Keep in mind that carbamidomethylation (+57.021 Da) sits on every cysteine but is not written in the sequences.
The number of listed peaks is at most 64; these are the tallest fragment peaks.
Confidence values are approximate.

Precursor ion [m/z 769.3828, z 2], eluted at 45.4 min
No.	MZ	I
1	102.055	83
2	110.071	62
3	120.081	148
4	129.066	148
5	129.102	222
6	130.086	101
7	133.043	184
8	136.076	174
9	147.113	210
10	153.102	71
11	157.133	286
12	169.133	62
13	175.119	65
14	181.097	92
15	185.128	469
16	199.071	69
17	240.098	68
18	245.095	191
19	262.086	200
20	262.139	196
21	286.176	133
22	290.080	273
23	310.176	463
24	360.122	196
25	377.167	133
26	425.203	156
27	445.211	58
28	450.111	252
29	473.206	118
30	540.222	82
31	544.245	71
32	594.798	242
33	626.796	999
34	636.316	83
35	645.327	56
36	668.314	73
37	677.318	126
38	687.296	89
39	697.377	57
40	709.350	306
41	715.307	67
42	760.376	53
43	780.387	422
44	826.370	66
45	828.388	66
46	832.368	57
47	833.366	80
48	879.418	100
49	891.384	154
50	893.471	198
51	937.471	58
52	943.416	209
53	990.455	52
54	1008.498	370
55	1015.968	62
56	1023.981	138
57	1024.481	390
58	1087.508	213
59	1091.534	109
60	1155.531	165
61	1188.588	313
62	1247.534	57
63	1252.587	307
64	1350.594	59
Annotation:
- int. AG, 129.066
- y1-H2O, 129.102
- y1-NH3, 130.086
- imm Y, 136.076
- y1, 147.113
- a2, 157.133
- b2, 185.128
- int. PM[Oxidation], 245.095
- b3, 286.176
- y2, 310.176
- int. PM[Oxidation]D, 360.122
- y3, 425.203
- int. PM[Oxidation]DL, 473.206
- int. PM[Oxidation]DLA, 544.245
- y11-CH4SO(2+), 594.798
- y11(2+), 626.796
- y12-H2O(2+), 668.314
- y12(2+), 677.318
- y6, 709.350
- precursor-H2O(2+), 760.376
- y7, 780.387
- y8, 893.471
- y9, 1008.498
- y10-CH4SO, 1091.534
- y10, 1155.531
- y11-CH4SO, 1188.588
- y11, 1252.587
Sequence: ALTPM[Oxidation]DLAGNIDYK, confident
PTMs: oxidation on M5
Share of listed intensity explained: 61%
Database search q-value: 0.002
From protein: Myosin regulatory light chain 2, atrial isoform (MYL7, Q01449)
Position in protein: 148-161
Peptide ends: one end was not made by the enzyme
Residues the ladder does not order: A1-L2, G9-I11

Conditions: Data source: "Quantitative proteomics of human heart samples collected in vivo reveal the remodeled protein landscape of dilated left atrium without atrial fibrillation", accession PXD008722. The material is from Homo sapiens. The proteins underwent trypsin digestion. Spectra were acquired by HCD fragmentation; the instrument was Q Exactive.